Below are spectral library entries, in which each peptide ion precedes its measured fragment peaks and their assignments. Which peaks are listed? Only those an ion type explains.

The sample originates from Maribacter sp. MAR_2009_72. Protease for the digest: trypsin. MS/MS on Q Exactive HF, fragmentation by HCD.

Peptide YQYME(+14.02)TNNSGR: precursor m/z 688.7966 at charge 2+
[
136.076, 1000 [immonium Y]
175.119, 382 [y1]
275.102, 190 [b2-NH3]
292.129, 702 [b2]
547.262, 100 [y5]
648.305, 256 [y6]
791.364, 473 [y7]
922.404, 464 [y8]
1085.466, 978 [y9]
1196.493, 80 [y10-NH3]
]
Probability: 0.90